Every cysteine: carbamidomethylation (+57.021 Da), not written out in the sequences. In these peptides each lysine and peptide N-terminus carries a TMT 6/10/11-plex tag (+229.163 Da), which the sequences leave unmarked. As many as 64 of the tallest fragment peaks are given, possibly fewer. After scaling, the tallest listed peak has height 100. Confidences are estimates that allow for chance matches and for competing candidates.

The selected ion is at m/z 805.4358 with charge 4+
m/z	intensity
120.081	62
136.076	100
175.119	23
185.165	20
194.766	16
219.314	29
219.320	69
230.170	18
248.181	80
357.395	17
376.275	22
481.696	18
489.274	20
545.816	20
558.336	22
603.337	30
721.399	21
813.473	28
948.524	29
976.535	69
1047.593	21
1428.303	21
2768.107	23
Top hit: LMEPIYLVEIQCPEQVVGGIYGVLNR (confidence 0.90)
Theoretical neutral mass: 3217.7082 Da
Share of listed intensity explained: 46%
Cleavages seen: 8 of 25
From protein: Elongation factor 2 (EEF2, P13639)
Protein's organism: Homo sapiens
Observed mass: 3217.714 Da
Ions assigned: 136.076 imm Y, 976.535 b6, 603.337 b3, 948.524 y9, 813.473 b5, 175.119 y1, 558.336 y5, 1047.593 y10, 721.399 y6, 230.170 whole tag

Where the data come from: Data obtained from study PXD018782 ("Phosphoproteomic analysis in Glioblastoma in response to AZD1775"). The sample analysed here came from Homo sapiens. Digestion was done with trypsin. The spectra were recorded with HCD fragmentation.